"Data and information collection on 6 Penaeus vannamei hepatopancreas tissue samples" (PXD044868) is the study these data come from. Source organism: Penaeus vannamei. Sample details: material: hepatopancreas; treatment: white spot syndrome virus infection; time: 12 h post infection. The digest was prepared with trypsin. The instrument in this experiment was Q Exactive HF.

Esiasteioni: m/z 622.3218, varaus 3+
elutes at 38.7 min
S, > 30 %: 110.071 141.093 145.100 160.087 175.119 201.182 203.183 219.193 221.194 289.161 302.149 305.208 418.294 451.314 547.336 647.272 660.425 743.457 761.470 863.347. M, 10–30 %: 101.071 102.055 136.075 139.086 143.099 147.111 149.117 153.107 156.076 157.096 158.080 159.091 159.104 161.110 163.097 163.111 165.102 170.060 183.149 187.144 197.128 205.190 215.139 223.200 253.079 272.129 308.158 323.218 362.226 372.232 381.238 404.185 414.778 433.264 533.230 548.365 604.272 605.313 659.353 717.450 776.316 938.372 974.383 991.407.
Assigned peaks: immonium Q at 101.071 | immonium E at 102.055 | y(1) at 175.119 | y(2) at 289.161 | y(3) at 404.185 | b(1) at 418.294 | y(4) at 533.230 | b(2) at 547.336 | y(5) at 647.272 | b(3) at 660.425 | b(4)-H2O at 743.457 | b(4) at 761.470 | y(6) at 776.316 | y(7) at 863.347 | y(8)-NH3 at 974.383 | y(8) at 991.407
Proposed peptides: {"[iTRAQ8plex]-IELTIQSENEDNR": "firm, 99%"}
Mods: an iTRAQ 8-plex tag on the N-terminus
Formula: C70[13C]7H129N22[15N]O30
Bond coverage: 12 of 12
Protein: Valine--tRNA ligase (C7M84_003401, A0A423TN50)
Position in protein: 1034-1046
Organism: Penaeus vannamei
Order taken from the database: none